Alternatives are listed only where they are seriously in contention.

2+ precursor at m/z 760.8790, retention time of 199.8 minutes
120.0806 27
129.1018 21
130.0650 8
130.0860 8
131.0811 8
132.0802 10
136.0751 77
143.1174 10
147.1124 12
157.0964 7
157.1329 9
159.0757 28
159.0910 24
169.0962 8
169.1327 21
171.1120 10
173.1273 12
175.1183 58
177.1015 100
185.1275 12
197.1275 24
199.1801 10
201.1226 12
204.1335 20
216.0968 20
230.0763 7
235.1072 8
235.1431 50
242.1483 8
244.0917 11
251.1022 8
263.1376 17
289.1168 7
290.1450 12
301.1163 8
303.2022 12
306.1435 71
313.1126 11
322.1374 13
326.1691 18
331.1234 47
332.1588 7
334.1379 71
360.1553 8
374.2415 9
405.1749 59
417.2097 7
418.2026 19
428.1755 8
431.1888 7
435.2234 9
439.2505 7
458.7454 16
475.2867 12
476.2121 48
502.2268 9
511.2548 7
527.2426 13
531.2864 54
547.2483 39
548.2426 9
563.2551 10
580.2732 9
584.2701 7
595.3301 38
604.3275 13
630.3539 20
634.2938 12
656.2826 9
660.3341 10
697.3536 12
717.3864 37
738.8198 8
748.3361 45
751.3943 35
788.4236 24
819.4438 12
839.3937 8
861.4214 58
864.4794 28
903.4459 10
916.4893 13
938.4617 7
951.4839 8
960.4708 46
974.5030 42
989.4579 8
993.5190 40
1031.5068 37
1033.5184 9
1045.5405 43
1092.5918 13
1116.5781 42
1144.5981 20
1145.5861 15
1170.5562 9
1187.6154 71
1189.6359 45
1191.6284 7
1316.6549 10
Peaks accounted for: 175.1183 y1 +R, 290.1450 y2 +D, 563.2551 y4 +C[Carbamidomethyl]L, 634.2938 y5 +A, 748.3361 y6 +N, 861.4214 y7 +L, 974.5030 y8 +L, 1045.5405 y9 +A, 1116.5781 y10 +A, 1187.6154 y11 +A, 1316.6549 y12 +E, 334.1379 b2 +[Carbamidomethyl]-FE, 405.1749 b3 +A, 476.2121 b4 +A, 547.2483 b5 +A, 660.3341 b6 +L, 177.1015 a1, 306.1435 a2, 120.0806 immonium F
Putative peptide: [Carbamidomethyl]-FEAAALLNAC[Carbamidomethyl]LDR (confidence 0.90)
Chemical formula: C65H105N19O21S; Monoisotopic mass: 1519.7453 Da; Share of listed intensity explained: 38%; Bond coverage: 11 of 12; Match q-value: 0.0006; Stretches of unproven order: C10-L11

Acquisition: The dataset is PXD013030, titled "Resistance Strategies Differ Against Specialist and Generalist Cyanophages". Enzyme: trypsin. Acquisition: HCD on Q Exactive.